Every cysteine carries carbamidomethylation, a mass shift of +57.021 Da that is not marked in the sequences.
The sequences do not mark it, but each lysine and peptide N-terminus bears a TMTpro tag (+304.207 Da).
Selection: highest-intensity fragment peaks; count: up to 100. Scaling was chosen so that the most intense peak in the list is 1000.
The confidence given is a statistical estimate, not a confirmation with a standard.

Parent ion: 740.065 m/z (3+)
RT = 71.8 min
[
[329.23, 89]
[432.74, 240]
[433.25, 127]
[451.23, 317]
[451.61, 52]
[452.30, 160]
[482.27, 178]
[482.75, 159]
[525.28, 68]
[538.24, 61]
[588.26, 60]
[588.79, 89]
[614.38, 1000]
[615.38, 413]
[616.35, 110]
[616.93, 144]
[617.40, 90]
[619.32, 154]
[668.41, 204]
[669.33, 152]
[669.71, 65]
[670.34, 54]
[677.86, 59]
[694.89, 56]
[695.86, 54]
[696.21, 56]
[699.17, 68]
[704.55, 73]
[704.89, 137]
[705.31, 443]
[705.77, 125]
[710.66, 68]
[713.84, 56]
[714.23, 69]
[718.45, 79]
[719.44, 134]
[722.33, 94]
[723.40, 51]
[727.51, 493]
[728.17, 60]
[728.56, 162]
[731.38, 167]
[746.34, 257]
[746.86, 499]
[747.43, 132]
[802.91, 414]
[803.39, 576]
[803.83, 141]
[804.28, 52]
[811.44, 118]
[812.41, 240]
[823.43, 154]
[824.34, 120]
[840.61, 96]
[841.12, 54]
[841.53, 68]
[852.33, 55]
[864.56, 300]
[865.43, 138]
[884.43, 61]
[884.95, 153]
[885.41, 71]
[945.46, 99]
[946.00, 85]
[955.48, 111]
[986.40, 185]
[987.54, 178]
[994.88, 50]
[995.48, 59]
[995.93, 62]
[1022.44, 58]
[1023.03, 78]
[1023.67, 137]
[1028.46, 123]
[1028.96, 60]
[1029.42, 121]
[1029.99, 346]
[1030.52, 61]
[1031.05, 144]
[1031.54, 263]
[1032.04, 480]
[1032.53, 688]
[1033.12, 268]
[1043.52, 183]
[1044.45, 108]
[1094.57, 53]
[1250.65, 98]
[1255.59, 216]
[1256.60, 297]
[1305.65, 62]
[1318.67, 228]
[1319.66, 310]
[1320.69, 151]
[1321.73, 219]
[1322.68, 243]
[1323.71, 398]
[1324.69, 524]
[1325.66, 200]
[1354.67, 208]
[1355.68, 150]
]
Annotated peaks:
614.38,y2
803.39,b12^2
746.86,b11^2
727.51,y3
615.38,y2+i
451.23,y1
864.56,y4
432.74,y4^2
1255.59,b9
1354.67,b10
986.40,b6
1043.52,b7
482.27,y5^2
823.43,b5
619.32,b4-18 or b9-18^2
1355.68,b10+i
616.93,y8^2
865.43,y4+i
1044.45,b7+i
588.79,y7^2
884.43,b13^2
677.86,b10^2
Interpretation: GTSSWYGPDVHIYK, 99%
Mods: only the fixed ones; Molecular formula: C91[13C]14H154N20[15N]4O28; Share of listed intensity explained: 34%; Backbone bonds with an ion: 8 of 13; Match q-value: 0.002; Protein: Ig-like domain repeat protein (KY5_3740, A0A291QB17); Residues: 277-290; Species: Streptomyces formicae; Precursor neutral mass: 2217.173 Da; Specificity: one end was not made by the enzyme

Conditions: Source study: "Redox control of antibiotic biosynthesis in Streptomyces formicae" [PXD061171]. The sample derives from Streptomyces formicae. Conditions of this sample: material: whole-cell biomass; medium: SFM agar; time: 5 days growth. Protease for the digest: trypsin. Fragment spectra were generated by CID and measured on Orbitrap Eclipse. MS2 resolution: low (0.5 m/z tolerance).